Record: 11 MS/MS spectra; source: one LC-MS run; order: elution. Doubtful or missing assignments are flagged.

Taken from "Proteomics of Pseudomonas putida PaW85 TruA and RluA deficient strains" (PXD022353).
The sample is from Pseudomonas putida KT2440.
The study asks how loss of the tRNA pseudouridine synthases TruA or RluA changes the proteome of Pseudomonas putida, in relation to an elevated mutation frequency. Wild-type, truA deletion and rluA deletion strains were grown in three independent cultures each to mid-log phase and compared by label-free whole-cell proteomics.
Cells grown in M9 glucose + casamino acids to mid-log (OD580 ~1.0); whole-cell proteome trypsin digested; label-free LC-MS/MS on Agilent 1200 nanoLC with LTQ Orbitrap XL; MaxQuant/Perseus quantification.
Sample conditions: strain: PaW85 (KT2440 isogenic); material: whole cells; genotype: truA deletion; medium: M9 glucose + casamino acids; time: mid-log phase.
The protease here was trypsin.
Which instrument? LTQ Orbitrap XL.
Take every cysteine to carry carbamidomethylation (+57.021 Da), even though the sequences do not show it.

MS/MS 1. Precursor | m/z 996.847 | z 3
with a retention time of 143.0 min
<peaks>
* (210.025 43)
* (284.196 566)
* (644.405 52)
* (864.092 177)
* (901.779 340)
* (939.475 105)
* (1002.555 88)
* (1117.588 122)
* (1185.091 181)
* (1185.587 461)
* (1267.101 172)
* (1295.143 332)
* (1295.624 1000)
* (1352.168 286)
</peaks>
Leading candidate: VAIIGYGSQGHAQACNLKDSGVDVTVGLR at M+3
Estimated probability: 0.25
Close rivals: VAIIGYGSQGHAQACN(deam)LKDSGVDVTVGLR at M+2, 0.25; VAIIGYGSQ(deam)GHAQACNLKDSGVDVTVGLR at M+2, 0.05; VAIIGYGSQGHAQ(deam)ACNLKDSGVDVTVGLR at M+2, 0.05; other, 0.40
The extra dalton could be deamidation or an isotope peak.
Measured neutral mass: 2987.519 Da (M+3 peak)
Fragment assignments for the leading candidate:
<peaks>
* (210.025 43) n/a
* (284.196 566) b3+
* (644.405 52) y6+
* (864.092 177) n/a
* (901.779 340) n/a
* (939.475 105) n/a
* (1002.555 88) y10+
* (1117.588 122) y11+
* (1185.091 181) y23++
* (1185.587 461) y23++ isotope
* (1267.101 172) n/a
* (1295.143 332) y25++
* (1295.624 1000) n/a
* (1352.168 286) n/a
</peaks>

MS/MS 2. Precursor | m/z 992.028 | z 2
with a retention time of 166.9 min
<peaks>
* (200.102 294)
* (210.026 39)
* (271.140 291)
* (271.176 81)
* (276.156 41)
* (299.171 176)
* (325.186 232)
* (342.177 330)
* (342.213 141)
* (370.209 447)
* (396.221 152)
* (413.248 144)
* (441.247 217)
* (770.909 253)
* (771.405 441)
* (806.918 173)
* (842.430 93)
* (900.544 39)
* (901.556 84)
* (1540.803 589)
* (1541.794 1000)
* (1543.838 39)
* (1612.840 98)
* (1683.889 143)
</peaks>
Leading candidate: AGAVAAPTAGLHFDEALLEK at M+2
Estimated probability: 0.90
Close rivals: none
Calculated monoisotopic mass: 1980.0316 Da | Intensity explained: 66% | Protein match: S-adenosylmethionine:tRNA ribosyltransferase-isomerase (queA, Q88PL8) | Taxon: Pseudomonas putida | Measured neutral mass: 1982.041 Da (M+2 peak)
Fragment assignments:
<peaks>
* (200.102 294) b3+
* (210.026 39) n/a
* (271.140 291) n/a
* (271.176 81) a4+
* (276.156 41) y2+
* (299.171 176) b4+
* (325.186 232) n/a
* (342.177 330) n/a
* (342.213 141) a5+
* (370.209 447) b5+
* (396.221 152) n/a
* (413.248 144) n/a
* (441.247 217) b6+
* (770.909 253) y14++
* (771.405 441) y14++ isotope
* (806.918 173) n/a
* (842.430 93) n/a
* (900.544 39) n/a
* (901.556 84) n/a
* (1540.803 589) y14+
* (1541.794 1000) y14+ isotope
* (1543.838 39) n/a
* (1612.840 98) n/a
* (1683.889 143) n/a
</peaks>

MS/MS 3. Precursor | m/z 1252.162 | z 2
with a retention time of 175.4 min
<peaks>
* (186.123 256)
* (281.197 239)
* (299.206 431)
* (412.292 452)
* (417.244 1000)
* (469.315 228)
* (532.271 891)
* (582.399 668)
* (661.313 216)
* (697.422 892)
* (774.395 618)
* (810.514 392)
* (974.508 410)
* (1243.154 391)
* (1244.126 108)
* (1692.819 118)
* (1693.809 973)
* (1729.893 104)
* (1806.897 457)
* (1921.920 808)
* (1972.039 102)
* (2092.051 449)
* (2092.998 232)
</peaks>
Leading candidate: GKIIGIDLGTTNSCVSILEN(deam)GNVK
Estimated probability: 0.99
Close rivals: none
Calculated monoisotopic mass: 2502.3000 Da | Intensity explained: 96% | Protein match: Chaperone protein DnaK (dnaK, Q88DU2) | Taxon: Pseudomonas putida | Measured neutral mass: 2502.309 Da
Fragment assignments:
<peaks>
* (186.123 256) b2+
* (281.197 239) b3-H2O+
* (299.206 431) b3+
* (412.292 452) b4+
* (417.244 1000) y4+
* (469.315 228) b5+
* (532.271 891) y5+
* (582.399 668) b6+
* (661.313 216) y6+
* (697.422 892) b7+
* (774.395 618) y7+
* (810.514 392) b8+
* (974.508 410) y9+
* (1243.154 391) precursor-H2O++
* (1244.126 108) n/a
* (1692.819 118) n/a
* (1693.809 973) y16+
* (1729.893 104) b17+
* (1806.897 457) y17+
* (1921.920 808) y18+
* (1972.039 102) b19+
* (2092.051 449) y20+
* (2092.998 232) n/a
</peaks>

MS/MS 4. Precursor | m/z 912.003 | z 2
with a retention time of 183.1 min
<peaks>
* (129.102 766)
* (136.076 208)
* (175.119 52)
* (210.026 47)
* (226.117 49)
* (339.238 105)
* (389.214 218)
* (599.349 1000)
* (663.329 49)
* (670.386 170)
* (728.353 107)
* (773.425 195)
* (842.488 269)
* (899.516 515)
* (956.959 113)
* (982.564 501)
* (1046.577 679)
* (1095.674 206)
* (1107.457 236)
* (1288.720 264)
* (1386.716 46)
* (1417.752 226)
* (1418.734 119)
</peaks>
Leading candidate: IYKEEIFGPVLCVVR at M+1
Estimated probability: 0.99
Close rivals: none
Calculated monoisotopic mass: 1820.9859 Da | Intensity explained: 40% | Protein match: methylmalonate-semialdehyde dehydrogenase (CoA acylating) (mmsA-I, Q88Q97) | Taxon: Pseudomonas putida | Measured neutral mass: 1821.991 Da (M+1 peak)
Fragment assignments:
<peaks>
* (129.102 766) n/a
* (136.076 208) Imm-Y
* (175.119 52) y1+
* (210.026 47) n/a
* (226.117 49) n/a
* (339.238 105) n/a
* (389.214 218) n/a
* (599.349 1000) n/a
* (663.329 49) b5+
* (670.386 170) n/a
* (728.353 107) n/a
* (773.425 195) y13++
* (842.488 269) y7+
* (899.516 515) y8+
* (956.959 113) n/a
* (982.564 501) n/a
* (1046.577 679) y9+
* (1095.674 206) n/a
* (1107.457 236) n/a
* (1288.720 264) y11+
* (1386.716 46) n/a
* (1417.752 226) y12+
* (1418.734 119) n/a
</peaks>

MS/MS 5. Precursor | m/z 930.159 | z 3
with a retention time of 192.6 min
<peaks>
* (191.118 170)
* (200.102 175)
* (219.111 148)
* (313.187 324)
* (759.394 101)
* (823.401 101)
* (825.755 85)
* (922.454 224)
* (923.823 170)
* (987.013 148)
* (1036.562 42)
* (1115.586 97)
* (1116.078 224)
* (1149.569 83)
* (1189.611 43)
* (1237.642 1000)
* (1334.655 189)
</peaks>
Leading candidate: QALPFGTVLTLPATGSEMNNGGVVTRR at M+2
Estimated probability: 0.60
Close rivals: other, 0.40
Measured neutral mass: 2787.455 Da (M+2 peak)
Fragment assignments:
<peaks>
* (191.118 170) n/a
* (200.102 175) b2+
* (219.111 148) n/a
* (313.187 324) b3+
* (759.394 101) n/a
* (823.401 101) y16++
* (825.755 85) n/a
* (922.454 224) n/a
* (923.823 170) precursor-NH3+++
* (987.013 148) y19++
* (1036.562 42) n/a
* (1115.586 97) y22++
* (1116.078 224) n/a
* (1149.569 83) n/a
* (1189.611 43) n/a
* (1237.642 1000) y24++
* (1334.655 189) n/a
</peaks>

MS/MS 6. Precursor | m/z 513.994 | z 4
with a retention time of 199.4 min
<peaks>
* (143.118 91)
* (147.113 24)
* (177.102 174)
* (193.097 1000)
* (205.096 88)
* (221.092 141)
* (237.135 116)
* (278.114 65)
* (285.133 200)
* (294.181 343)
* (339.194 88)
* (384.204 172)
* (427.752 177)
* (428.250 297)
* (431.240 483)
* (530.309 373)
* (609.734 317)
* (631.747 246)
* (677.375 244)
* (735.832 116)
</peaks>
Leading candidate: unidentified
Measured neutral mass: 2051.947 Da

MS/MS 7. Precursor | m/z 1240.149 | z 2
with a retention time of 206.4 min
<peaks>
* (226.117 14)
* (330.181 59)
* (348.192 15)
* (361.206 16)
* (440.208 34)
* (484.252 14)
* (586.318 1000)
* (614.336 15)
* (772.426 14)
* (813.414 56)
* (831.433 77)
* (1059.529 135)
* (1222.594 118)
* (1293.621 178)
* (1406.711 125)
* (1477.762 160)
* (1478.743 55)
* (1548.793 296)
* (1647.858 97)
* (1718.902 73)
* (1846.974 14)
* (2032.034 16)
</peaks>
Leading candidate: VFTVGGAQAVAALAYGTESVPQVDK at M+1
Estimated probability: 0.99
Close rivals: none
Calculated monoisotopic mass: 2477.2802 Da | Intensity explained: 96% | Protein match: Histidinol dehydrogenase (hisD, P59400) | Taxon: Pseudomonas putida | Measured neutral mass: 2478.283 Da (M+1 peak)
Fragment assignments:
<peaks>
* (226.117 14) int PQ
* (330.181 59) b3-H2O+
* (348.192 15) b3+
* (361.206 16) y3+
* (440.208 34) n/a
* (484.252 14) n/a
* (586.318 1000) y5+
* (614.336 15) b7-H2O+
* (772.426 14) y7+
* (813.414 56) b9-H2O+
* (831.433 77) b9+
* (1059.529 135) y10+
* (1222.594 118) y11+
* (1293.621 178) y12+
* (1406.711 125) y13+
* (1477.762 160) y14+
* (1478.743 55) n/a
* (1548.793 296) y15+
* (1647.858 97) y16+
* (1718.902 73) y17+
* (1846.974 14) y18+
* (2032.034 16) y21+
</peaks>

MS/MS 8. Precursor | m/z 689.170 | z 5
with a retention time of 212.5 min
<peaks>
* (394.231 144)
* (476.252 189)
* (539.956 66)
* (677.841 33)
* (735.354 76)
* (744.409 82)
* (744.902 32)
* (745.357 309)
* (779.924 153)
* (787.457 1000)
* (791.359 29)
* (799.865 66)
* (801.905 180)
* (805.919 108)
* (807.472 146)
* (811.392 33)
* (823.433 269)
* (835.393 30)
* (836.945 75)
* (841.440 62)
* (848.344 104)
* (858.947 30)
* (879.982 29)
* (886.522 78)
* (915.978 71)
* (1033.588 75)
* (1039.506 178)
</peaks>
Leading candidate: ATGMKDEDFKKPIIAIANSFTQFVPGHVHLK at M+2
Estimated probability: 0.60
Close rivals: other, 0.40
Measured neutral mass: 3440.814 Da (M+2 peak)
Fragment assignments:
<peaks>
* (394.231 144) y7++
* (476.252 189) int TQFV
* (539.956 66) n/a
* (677.841 33) n/a
* (735.354 76) n/a
* (744.409 82) n/a
* (744.902 32) n/a
* (745.357 309) n/a
* (779.924 153) n/a
* (787.457 1000) y7+
* (791.359 29) n/a
* (799.865 66) n/a
* (801.905 180) n/a
* (805.919 108) y14++
* (807.472 146) n/a
* (811.392 33) n/a
* (823.433 269) b15++
* (835.393 30) n/a
* (836.945 75) n/a
* (841.440 62) y15++
* (848.344 104) b8+
* (858.947 30) n/a
* (879.982 29) b16++
* (886.522 78) y8+
* (915.978 71) n/a
* (1033.588 75) y9+
* (1039.506 178) n/a
</peaks>

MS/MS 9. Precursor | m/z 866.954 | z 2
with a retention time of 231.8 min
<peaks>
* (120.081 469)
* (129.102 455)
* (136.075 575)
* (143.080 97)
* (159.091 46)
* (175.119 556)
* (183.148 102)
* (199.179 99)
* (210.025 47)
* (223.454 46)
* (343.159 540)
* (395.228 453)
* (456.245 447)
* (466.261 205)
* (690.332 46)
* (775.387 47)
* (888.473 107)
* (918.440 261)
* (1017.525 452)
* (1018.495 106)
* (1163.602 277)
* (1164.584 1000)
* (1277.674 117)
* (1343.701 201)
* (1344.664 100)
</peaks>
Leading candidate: LDNLIFVIN(deam)CNLQR
Estimated probability: 0.80
Close rivals: LDNLIFVINCN(deam)LQR, 0.10; LDNLIFVINCNLQ(deam)R, 0.05
Localization is not certain.
Protein match: Pyruvate dehydrogenase E1 component (aceE, Q88QZ5) | Taxon: Pseudomonas putida | Measured neutral mass: 1731.893 Da
Fragment assignments for the leading candidate:
<peaks>
* (120.081 469) Imm-F
* (129.102 455) n/a
* (136.075 575) n/a
* (143.080 97) n/a
* (159.091 46) n/a
* (175.119 556) y1+
* (183.148 102) n/a
* (199.179 99) n/a
* (210.025 47) n/a
* (223.454 46) n/a
* (343.159 540) b3+
* (395.228 453) n/a
* (456.245 447) b4+
* (466.261 205) n/a
* (690.332 46) y5+
* (775.387 47) n/a
* (888.473 107) n/a
* (918.440 261) y7+
* (1017.525 452) y8+
* (1018.495 106) n/a
* (1163.602 277) n/a
* (1164.584 1000) y9+
* (1277.674 117) y10+
* (1343.701 201) n/a
* (1344.664 100) n/a
</peaks>

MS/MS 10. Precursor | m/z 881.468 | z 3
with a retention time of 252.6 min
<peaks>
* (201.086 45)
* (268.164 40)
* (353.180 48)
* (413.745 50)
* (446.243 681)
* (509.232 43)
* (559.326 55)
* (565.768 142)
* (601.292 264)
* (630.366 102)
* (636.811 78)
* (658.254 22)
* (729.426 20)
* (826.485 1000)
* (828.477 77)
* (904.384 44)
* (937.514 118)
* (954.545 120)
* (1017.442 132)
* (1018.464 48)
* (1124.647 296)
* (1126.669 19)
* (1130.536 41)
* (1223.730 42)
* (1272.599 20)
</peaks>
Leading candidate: EM(ox)TQGEIDILAAEVGLQPVALPAMK at M+2
Estimated probability: 0.90
Close rivals: none
Calculated monoisotopic mass: 2639.3550 Da | Intensity explained: 72% | Protein match: Pseudouridine synthase (rluB, A0A140FWP7) | Taxon: Pseudomonas putida | Measured neutral mass: 2641.382 Da (M+2 peak)
Fragment assignments:
<peaks>
* (201.086 45) int AE
* (268.164 40) int PVA
* (353.180 48) n/a
* (413.745 50) y8++
* (446.243 681) y4+
* (509.232 43) n/a
* (559.326 55) y5+
* (565.768 142) n/a
* (601.292 264) n/a
* (630.366 102) y6+
* (636.811 78) n/a
* (658.254 22) n/a
* (729.426 20) y7+
* (826.485 1000) y8+
* (828.477 77) n/a
* (904.384 44) n/a
* (937.514 118) y9-NH3+
* (954.545 120) y9+
* (1017.442 132) n/a
* (1018.464 48) n/a
* (1124.647 296) y11+
* (1126.669 19) n/a
* (1130.536 41) n/a
* (1223.730 42) y12+
* (1272.599 20) n/a
</peaks>

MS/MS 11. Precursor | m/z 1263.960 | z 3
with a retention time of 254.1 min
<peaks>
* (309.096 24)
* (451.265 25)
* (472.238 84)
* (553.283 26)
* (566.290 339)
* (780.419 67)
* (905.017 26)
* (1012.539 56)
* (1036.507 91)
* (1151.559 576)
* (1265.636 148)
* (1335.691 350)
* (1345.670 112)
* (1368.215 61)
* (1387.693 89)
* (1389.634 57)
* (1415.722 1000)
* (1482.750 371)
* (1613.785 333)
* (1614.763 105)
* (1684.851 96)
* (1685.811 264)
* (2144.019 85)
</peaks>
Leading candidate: ALTLGDRATISNMAPEYGATAAMFAIDQQTIDYLR at M+1
Estimated probability: 0.90
Close rivals: none
Calculated monoisotopic mass: 3787.8549 Da | Intensity explained: 70% | Protein match: aconitate hydratase (acnA-II, Q88KF4) | Taxon: Pseudomonas putida | Measured neutral mass: 3788.858 Da (M+1 peak)
Fragment assignments:
<peaks>
* (309.096 24) n/a
* (451.265 25) y3+
* (472.238 84) n/a
* (553.283 26) n/a
* (566.290 339) y4+
* (780.419 67) y6+
* (905.017 26) n/a
* (1012.539 56) n/a
* (1036.507 91) n/a
* (1151.559 576) y9+
* (1265.636 148) n/a
* (1335.691 350) y11+
* (1345.670 112) n/a
* (1368.215 61) n/a
* (1387.693 89) n/a
* (1389.634 57) n/a
* (1415.722 1000) b14+
* (1482.750 371) y12+
* (1613.785 333) y13+
* (1614.763 105) n/a
* (1684.851 96) n/a
* (1685.811 264) n/a
* (2144.019 85) n/a
</peaks>